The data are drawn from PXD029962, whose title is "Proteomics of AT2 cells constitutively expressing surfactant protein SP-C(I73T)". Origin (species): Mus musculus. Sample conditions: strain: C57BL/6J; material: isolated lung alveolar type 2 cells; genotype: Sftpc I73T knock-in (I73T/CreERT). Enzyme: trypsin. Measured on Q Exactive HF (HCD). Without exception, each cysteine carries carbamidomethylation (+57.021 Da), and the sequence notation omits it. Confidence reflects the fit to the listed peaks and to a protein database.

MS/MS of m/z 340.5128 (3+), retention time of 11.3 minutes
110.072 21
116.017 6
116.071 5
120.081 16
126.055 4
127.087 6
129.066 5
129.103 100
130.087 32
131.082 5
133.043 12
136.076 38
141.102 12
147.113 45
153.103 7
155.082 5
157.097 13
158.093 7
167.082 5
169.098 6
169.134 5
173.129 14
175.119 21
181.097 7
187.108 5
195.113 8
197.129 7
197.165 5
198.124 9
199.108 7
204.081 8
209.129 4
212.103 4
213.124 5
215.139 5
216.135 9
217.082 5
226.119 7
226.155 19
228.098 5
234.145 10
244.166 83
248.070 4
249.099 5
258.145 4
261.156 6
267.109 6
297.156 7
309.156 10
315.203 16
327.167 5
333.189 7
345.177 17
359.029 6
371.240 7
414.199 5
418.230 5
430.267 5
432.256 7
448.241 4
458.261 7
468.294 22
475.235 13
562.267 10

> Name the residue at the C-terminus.
K, that is, lysine.

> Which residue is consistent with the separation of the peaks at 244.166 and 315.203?
The match is alanine (A): gap 71.037, residue mass 71.037.

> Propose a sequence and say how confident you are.
1. KSELSCAPK | secure, 99%

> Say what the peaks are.
129.10 [y1-H2O] | 130.09 [y1-NH3] | 133.04 [imm(C(cam))] | 147.11 [y1] | 198.12 [b2-H2O] | 199.11 [b2-NH3] | 216.14 [b2] | 226.16 [y2-H2O] | 244.17 [y2] | 315.20 [y3] | 327.17 [b3-H2O] | 345.18 [b3] | 430.27 [a4] | 458.26 [b4] | 475.24 [y4] | 562.27 [y5]

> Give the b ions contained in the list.
b2, b3 and b4.

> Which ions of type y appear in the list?
y1, y2, y3, y4 and y5.